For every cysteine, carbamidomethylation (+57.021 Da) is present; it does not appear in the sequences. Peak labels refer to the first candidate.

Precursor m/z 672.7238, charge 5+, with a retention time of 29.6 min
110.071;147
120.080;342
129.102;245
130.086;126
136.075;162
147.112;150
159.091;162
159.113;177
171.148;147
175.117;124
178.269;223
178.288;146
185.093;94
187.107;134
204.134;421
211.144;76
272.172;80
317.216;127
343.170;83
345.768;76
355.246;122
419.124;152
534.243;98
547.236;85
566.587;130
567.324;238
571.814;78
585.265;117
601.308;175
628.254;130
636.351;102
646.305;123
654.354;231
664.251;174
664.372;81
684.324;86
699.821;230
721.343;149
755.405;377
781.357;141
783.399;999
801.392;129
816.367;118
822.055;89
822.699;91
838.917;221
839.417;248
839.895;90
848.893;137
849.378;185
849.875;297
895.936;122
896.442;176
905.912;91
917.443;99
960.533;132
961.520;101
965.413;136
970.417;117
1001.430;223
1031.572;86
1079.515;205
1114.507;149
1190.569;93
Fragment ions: b7 at 783.399; y2 at 204.134; a7 at 755.405; immonium F at 120.080; b15^2+ 13C at 839.417; y1-H2O at 129.102; b5 at 567.324; b6 at 654.354; b15^2+ at 838.917; y9 at 1079.515; y3^2+ at 159.113; b16^2+ 13C at 896.442; immonium Y at 136.075; y1 at 147.112; y12^2+ at 721.343; immonium H at 110.071; a2 at 171.148; y2-NH3 at 187.107; y3 at 317.216; y1-NH3 at 130.086; b16^2+ at 895.936; b3 at 355.246; b6-H2O at 636.351; y21^3+ at 822.055; internal-GER at 343.170; y6 at 664.372
Match: VVRPDSELGERPPEDNQSFQYDHEAFLGK
Est. probability: 90%
Modifications: none
Calculated mass: 3358.5854 Da
From protein: Reticulocalbin-1 (RCN1, Q15293)
Residues: 38-66
Species: Homo sapiens
Observed mass: 3358.583 Da

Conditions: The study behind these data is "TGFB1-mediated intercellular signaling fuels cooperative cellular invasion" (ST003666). The sample was sourced from Homo sapiens. The sample: material: conditioned medium; strain: follower subpopulation. Digestion protease: trypsin. The instrument was Thermo Orbitrap Fusion Lumos Tribrid, and the fragmentation method was HCD.